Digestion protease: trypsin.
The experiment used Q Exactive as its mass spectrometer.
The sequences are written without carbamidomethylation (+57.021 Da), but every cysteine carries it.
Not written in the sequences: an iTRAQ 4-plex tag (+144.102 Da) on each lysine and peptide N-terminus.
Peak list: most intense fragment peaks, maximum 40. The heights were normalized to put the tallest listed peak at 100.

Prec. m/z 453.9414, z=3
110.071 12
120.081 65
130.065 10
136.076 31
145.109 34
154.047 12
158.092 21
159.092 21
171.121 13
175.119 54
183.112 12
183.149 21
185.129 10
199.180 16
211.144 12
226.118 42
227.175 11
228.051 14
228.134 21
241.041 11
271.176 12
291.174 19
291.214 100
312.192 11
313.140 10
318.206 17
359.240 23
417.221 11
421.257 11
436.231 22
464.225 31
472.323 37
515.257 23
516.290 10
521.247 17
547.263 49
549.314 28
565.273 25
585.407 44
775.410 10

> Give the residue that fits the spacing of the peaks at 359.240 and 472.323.
The difference is 113.083, which corresponds to leucine or isoleucine (L/I), residue mass 113.084.

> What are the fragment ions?
immonium F	120.081
y1	175.119
b4-H2O	547.263
y5	585.407
y4	472.323
intact tag	145.109
b3	464.225
b4	565.273
y3	359.240
a3	436.231
y1-NH3	158.092
int(PL-CO)	183.149
int(LL-CO)	199.180
int(PL)	211.144
y2-NH3	271.176
int(LL)	227.175
int(TPL)	312.192
b6	775.410
int(LA)	185.129

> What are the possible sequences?
DGFTPLLLALR
Match probability: 99%
Other possibilities: nothing close

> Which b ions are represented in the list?
b3, b4 and b6.

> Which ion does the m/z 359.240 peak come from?
m/z 359.240 is due to y3, that is, the last 3 residues (ALR), charge 1+.

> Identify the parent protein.
Predicted gene 45861 (Gm45861, A0A1B0GRY3), residues 117 to 127 (not unique: other genes encoding it, 1).